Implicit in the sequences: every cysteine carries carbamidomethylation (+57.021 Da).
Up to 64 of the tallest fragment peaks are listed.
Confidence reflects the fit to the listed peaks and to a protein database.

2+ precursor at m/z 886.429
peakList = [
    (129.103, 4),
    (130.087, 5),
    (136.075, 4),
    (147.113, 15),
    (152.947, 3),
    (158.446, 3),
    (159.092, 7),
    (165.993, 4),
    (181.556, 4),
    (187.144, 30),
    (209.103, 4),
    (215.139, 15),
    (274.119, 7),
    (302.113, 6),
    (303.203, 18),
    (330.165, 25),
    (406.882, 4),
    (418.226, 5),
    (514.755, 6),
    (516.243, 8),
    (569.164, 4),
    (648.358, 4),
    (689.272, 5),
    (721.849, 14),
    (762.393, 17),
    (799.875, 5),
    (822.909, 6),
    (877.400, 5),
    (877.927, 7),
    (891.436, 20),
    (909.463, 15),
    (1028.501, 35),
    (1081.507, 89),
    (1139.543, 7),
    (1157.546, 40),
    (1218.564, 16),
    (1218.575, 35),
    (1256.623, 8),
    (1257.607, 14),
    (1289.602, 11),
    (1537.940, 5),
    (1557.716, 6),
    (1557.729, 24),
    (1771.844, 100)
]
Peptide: TLDWVEHESKEDGVK, probability 0.99
Modifications: none; Theoretical neutral mass: 1770.8424 Da; Taxon: Trichoplusia ni; Residues whose order the peaks leave open: T1-L2, S9-E11, G13-V14
Ions assigned: 129.103 y1-H2O | 130.087 y1-NH3 | 147.113 y1 | 159.092 immonium W | 187.144 a2 | 215.139 b2 | 274.119 int DW-CO | 302.113 int DW | 303.203 y3 | 330.165 b3 | 418.226 y4 | 514.755 y9²⁺ | 516.243 b4 | 721.849 y12²⁺ | 762.393 y7 | 877.927 parent-NH3²⁺ | 891.436 y8 | 1028.501 y9 | 1139.543 y10-H2O | 1157.546 y10 | 1256.623 y11 | 1557.716 y13 | 1771.844 parent

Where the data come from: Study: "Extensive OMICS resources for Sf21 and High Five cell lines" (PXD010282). The study's record names Spodoptera frugiperda and Trichoplusia ni. Sample details: strain: High Five; material: cells; extract: tryptic peptides, high pH reversed-phase prefractionated; method: MaxQuant Andromeda peak list, HCD FTMS. Peptides were produced with trypsin as the protease. Fragment peaks have been charge-reduced to 1+ wherever their charge could be determined.